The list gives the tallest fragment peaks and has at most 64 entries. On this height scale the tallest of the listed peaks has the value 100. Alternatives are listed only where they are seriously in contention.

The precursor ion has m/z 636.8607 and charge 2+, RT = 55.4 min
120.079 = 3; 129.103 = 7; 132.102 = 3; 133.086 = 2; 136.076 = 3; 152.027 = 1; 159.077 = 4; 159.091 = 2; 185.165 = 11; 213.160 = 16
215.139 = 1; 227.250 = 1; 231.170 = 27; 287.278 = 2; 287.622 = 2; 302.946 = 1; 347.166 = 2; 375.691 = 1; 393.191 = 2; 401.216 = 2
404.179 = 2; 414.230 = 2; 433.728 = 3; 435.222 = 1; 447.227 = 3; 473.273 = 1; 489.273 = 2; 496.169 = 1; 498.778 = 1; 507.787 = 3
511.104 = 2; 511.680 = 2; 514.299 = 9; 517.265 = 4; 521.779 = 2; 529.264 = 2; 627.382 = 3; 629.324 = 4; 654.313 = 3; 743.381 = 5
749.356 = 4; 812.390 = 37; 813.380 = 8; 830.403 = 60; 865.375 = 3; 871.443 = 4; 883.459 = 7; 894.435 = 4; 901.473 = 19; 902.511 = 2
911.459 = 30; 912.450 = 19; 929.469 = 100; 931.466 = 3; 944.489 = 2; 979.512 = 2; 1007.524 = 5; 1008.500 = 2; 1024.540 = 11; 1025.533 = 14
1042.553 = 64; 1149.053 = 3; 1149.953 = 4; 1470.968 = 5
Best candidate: ASGGKIDNSVLVL
Estimated probability: 99%
Modified residues: none; Theoretical neutral mass: 1271.7085 Da; Cleavages seen: 8 of 12; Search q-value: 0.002; Taxon: Homo sapiens; Precursor neutral mass: 1271.707 Da; Order taken from the database: A1-S2, G3-K5, N8-S9
Identified fragments: y1 = 132.102, y2 = 231.170, b2 = 159.077, b5 = 401.216, b6 = 514.299, b7 = 629.324, b9 = 830.403, b10 = 929.469, b11 = 1042.553, b11^2 = 521.779, y2-18 = 213.160, b9-18 = 812.390, b9-17 = 813.380, b10-18 = 911.459, b10-17 = 912.450, b11-18 = 1024.540, b11-17 = 1025.533, a10 = 901.473

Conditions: The sample comes from Homo sapiens. The sample: strain: SU-DIPG35; material: cultured cells; health: diffuse intrinsic pontine glioma; medium: tumor stem medium; extract: HLA-A2 peptide pull-down (BB7.2); method: Q Exactive Plus, nanoLC-MS/MS DDA. The peptides were measured without protease digestion.